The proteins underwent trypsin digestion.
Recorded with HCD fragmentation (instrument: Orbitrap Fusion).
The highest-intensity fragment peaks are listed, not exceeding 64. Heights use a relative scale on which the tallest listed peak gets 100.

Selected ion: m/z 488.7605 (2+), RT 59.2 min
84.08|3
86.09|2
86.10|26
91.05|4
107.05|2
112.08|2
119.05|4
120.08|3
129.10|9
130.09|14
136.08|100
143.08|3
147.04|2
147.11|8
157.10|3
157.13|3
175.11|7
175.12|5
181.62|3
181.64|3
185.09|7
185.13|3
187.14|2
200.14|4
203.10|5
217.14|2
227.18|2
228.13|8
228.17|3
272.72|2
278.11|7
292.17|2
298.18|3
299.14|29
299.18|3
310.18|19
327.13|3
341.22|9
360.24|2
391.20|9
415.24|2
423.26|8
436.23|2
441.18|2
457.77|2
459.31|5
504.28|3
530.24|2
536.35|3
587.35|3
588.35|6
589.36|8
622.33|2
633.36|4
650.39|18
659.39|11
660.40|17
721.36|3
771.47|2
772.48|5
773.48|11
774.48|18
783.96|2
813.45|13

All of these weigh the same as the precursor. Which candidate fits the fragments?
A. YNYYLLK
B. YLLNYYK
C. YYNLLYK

Answer: C (YYNLLYK). For the b and y ions, the match counts are 5 for A, 4 for B and 8 for C.

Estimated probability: 99%
Explained peaks:
* 136.08 = imm(Y)
* 299.14 = a2+
* 86.10 = imm(L/I)
* 310.18 = y2+
* 650.39 = y5+
* 130.09 = y1-NH3+
* 813.45 = y6+
* 391.20 = int(YNL)
* 129.10 = y1-H2O+
* 341.22 = int(NLL)
* 228.13 = int(NL)
* 423.26 = y3+
* 147.11 = y1+
* 278.11 = int(YN)
* 200.14 = int(NL-CO)
* 633.36 = y5-NH3+
* 84.08 = imm(K-NH3)
* 536.35 = y4+
* 504.28 = int(YNLL)
* 327.13 = b2+
* 441.18 = b3+
* 227.18 = int(LL)
* 292.17 = y2-H2O+